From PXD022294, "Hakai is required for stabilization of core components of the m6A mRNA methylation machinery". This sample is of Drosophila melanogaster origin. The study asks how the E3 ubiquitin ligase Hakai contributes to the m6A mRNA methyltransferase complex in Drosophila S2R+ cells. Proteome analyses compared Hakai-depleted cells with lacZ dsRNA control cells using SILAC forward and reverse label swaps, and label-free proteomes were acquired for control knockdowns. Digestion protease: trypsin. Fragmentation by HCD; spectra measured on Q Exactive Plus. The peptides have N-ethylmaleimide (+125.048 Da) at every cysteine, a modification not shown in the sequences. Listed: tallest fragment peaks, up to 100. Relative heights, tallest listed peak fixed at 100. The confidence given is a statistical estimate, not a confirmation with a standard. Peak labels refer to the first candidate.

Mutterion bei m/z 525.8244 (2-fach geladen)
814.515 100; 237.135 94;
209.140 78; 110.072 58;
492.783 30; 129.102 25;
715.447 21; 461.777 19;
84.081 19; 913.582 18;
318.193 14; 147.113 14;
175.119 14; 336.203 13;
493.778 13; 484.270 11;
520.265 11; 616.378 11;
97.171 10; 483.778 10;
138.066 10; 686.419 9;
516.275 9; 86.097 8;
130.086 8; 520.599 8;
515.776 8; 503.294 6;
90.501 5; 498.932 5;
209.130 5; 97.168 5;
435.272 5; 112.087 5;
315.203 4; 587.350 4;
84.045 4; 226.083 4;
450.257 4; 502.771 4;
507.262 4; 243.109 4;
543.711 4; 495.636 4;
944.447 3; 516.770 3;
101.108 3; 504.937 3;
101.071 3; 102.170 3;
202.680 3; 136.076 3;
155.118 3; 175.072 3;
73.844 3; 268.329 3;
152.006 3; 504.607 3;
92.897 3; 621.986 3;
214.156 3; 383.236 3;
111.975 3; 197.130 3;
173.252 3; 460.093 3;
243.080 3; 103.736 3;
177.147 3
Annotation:
  814.515 y7
  237.135 b2
  209.140 a2
  110.072 Imm-H
  129.102 y1-H2O
  715.447 y6
  84.081 Imm-K-NH3
  913.582 y8
  318.193 b3-H2O
  147.113 y1
  336.203 b3
  616.378 y5
  86.097 Imm-L/I
  130.086 y1-NH3
  503.294 y4
  435.272 b4
  112.087 Imm-R-NH3
  84.045 Imm-E-H2O
  101.108 Imm-K
First choice: HVVVIAERK
Assignment confidence: very high
Formula: C47H83N15O12
Mass error: -0.3 ppm
Share of listed intensity explained: 64%
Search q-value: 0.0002
Residues the ladder does not order: A6-R8